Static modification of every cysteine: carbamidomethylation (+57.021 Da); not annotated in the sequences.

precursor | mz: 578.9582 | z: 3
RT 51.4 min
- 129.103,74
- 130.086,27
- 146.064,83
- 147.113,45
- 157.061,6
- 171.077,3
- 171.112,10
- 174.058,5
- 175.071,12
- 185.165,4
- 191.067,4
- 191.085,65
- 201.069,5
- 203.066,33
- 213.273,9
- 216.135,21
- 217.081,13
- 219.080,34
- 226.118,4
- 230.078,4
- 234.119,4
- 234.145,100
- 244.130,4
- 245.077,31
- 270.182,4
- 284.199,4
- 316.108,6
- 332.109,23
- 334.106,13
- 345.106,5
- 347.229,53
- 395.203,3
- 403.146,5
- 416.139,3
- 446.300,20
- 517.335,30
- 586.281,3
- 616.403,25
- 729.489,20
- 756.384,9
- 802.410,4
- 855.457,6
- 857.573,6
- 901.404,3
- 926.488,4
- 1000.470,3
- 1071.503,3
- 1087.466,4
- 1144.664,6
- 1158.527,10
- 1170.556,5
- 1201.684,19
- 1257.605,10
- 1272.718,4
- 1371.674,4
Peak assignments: 147.113 y1 +K; 234.145 y2 +S; 347.229 y3 +L; 446.300 y4 +V; 517.335 y5 +A; 616.403 y6 +V; 729.489 y7 +L; 1144.664 y11; 1201.684 y12 +G; 1272.718 y13 +A; 802.410 y16(2+) +SDE; 219.080 b2 +MS; 334.106 b3 +D; 129.103 y1-H2O; 130.086 y1-NH3; 216.135 y2-H2O; 201.069 b2-H2O; 191.085 a2; 171.112 int VA; 175.071 int SD-CO; 203.066 int SD; 217.081 int DE-CO; 230.078 int GGD; 244.130 int DK; 245.077 int DE; 270.182 int VAV; 284.199 int LVA; 332.109 int SDE; 345.106 int GGDD; 403.146 int SDEA
Peptide: MSDEAGGDDKLVAVLSK, very strong, 99%
Mods: none | Elemental formula: C72H123N19O28S | Monoisotopic mass: 1733.8506 Da | Matched intensity: 78% | Bond coverage: 13 of 16 | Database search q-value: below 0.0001 | Precursor neutral mass: 1733.853 Da | Order not fixed by the main ion series: G7-K10

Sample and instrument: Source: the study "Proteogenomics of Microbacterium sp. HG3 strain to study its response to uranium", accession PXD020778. Organism: Microbacterium sp. Conditions of this sample: strain: HG3. Proteins were cut into peptides with trypsin. Source instrument: Q Exactive HF.